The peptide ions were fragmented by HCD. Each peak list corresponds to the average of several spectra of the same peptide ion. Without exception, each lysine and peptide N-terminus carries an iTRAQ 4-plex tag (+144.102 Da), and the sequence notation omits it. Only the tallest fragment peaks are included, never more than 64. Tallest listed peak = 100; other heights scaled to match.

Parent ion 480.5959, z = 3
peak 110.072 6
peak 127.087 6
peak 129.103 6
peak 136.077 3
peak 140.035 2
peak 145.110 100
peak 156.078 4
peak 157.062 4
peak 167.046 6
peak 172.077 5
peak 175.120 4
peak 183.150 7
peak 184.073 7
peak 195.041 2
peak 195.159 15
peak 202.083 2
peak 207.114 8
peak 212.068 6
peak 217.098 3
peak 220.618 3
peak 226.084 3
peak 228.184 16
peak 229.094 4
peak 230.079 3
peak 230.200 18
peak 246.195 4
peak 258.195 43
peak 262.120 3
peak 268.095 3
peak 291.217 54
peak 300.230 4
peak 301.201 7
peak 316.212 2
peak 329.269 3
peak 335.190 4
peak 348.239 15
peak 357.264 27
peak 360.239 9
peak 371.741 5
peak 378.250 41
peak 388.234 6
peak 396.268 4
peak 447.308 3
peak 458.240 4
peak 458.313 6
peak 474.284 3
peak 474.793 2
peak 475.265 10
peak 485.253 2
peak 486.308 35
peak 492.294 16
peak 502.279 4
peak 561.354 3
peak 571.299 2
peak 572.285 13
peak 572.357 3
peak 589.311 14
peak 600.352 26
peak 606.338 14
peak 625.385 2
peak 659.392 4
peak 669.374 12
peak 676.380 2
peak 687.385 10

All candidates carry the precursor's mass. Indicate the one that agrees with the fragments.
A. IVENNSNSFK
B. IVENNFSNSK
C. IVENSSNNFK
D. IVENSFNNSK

D
Matched b and y ions: 5 for A, 7 for B, 6 for C and 9 for D.

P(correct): 0.99
Peak annotations: 291.217 is y1 +K | 378.250 is y2 +S | 492.294 is y3 +N | 606.338 is y4 +N | 258.195 is b1 +I | 357.264 is b2 +V | 486.308 is b3 +E | 600.352 is b4 +N | 687.385 is b5 +S | 360.239 is y2-H2O | 474.284 is y3-H2O | 475.265 is y3-NH3 | 589.311 is y4-NH3 | 669.374 is b5-H2O | 230.200 is a1 | 329.269 is a2 | 458.313 is a3 | 572.357 is a4 | 659.392 is a5 | 184.073 is int. NS-H2O | 202.083 is int. NS | 229.094 is int. NN | 262.120 is int. FN | 145.110 is intact tag